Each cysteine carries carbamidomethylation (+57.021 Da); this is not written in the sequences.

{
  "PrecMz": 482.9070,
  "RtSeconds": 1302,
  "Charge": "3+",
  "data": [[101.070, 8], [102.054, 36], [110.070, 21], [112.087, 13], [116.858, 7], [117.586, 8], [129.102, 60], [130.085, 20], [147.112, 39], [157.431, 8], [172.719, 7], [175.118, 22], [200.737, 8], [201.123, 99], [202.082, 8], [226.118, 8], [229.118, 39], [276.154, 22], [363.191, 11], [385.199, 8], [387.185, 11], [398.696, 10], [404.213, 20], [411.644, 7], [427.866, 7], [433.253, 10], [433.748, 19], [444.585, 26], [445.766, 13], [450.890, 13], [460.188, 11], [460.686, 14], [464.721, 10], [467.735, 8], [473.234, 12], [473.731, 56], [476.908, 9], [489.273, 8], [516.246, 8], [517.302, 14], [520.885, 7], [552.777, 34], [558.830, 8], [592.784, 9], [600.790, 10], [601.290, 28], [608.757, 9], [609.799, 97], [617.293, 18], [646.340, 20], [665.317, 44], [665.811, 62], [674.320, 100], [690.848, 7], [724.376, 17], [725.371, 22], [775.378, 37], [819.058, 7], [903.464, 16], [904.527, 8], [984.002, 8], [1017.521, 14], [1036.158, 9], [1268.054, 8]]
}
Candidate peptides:
  VENSNKEEIQEK (firm)
Mods: none | Calculated monoisotopic mass: 1445.6998 Da | Precursor error: -0.4 ppm | Matched intensity: 63% | Organism: Homo sapiens | Observed mass: 1445.699 Da | Stretches of unproven order: none
Annotation: 147.112 -> y1+ +K, 276.154 -> y2+ +E, 404.213 -> y3+ +Q, 517.302 -> y4+ +I, 646.340 -> y5+ +E, 775.378 -> y6+ +E, 903.464 -> y7+ +K, 1017.521 -> y8+ +N, 552.777 -> y9++ +S, 609.799 -> y10++ +N, 674.320 -> y11++ +E, 229.118 -> b2+ +VE, 129.102 -> y1-H2O+, 130.085 -> y1-NH3+, 387.185 -> y3-NH3+, 600.790 -> y10-H2O++, 601.290 -> y10-NH3++, 665.317 -> y11-H2O++, 665.811 -> y11-NH3++, 201.123 -> a2+, 476.908 -> precursor-H2O+++, 202.082 -> NS internal, 101.070 -> immonium Q, 102.054 -> immonium E

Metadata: Sample species: Homo sapiens. Protease: trypsin. Fragmentation by HCD.